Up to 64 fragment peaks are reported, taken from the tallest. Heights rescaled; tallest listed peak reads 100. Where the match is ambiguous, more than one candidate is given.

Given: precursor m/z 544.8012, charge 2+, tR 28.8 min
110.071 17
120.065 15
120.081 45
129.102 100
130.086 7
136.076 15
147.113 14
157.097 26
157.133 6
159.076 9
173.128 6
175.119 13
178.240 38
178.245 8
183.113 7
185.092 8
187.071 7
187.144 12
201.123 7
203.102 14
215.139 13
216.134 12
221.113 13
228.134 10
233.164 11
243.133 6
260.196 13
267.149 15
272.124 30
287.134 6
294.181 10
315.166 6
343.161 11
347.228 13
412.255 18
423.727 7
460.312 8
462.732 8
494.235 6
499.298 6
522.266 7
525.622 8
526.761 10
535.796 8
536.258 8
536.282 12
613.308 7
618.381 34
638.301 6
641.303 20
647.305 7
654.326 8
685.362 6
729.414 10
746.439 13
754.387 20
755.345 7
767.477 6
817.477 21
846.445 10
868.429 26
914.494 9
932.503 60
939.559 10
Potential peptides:
- GVDAQGTLSKI | 0.99
Precursor mass error: +0.5 ppm; Explained intensity: 41%; From protein: Myelin basic protein (MBP, P02686); Location: 277-287; Protein's organism: Homo sapiens; Measured neutral mass: 1087.588 Da; Residues the ladder does not order: G1-V2, G6-T7, K10-I11
Annotated peaks:
  260.20 y2
  347.23 y3
  460.31 y4
  618.38 y6
  746.44 y7
  817.48 y8
  932.50 y9
  157.10 b2
  272.12 b3
  343.16 b4
  729.41 y7-NH3
  914.49 y9-H2O
  129.10 a2
  315.17 a4
  535.80 precursor-H2O^2+
  536.28 precursor-NH3^2+
  287.13 int. QGT

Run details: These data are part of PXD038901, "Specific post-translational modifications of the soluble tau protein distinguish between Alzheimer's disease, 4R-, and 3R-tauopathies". Sample source (organism): Homo sapiens. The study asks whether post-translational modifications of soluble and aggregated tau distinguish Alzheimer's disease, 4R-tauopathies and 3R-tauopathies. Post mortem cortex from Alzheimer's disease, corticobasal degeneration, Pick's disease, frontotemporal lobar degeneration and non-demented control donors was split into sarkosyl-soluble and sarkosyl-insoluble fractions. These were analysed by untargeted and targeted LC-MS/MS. Sample details: material: post mortem brain cortex. Digestion: trypsin. Instrument used: Orbitrap Fusion Lumos. Fragmentation used: HCD.